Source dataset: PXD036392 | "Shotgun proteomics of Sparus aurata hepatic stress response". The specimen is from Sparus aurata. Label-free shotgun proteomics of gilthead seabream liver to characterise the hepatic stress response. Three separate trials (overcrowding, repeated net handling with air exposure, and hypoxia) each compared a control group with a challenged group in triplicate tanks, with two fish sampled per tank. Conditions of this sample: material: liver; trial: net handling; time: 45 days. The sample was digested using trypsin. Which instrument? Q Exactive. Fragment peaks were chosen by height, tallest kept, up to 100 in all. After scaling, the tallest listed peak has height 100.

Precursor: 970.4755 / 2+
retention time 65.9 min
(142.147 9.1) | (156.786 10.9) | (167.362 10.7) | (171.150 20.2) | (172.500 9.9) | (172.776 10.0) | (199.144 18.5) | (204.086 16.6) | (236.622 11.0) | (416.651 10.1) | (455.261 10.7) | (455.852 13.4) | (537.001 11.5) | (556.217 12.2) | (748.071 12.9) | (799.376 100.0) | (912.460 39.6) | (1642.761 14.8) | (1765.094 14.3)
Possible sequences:
* VVVDQDSDAVLPC(cam)SPNPK: 90%
Mods: carbamidomethylation on C13 | Error: +0.4 ppm | Explained intensity: 56% | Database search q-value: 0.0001 | Measured neutral mass: 1938.936 Da
Explained peaks: 171.150: a2, 199.144: b2, 455.261: y4, 556.217: int. PC(cam)SPN, 799.376: y7, 912.460: y8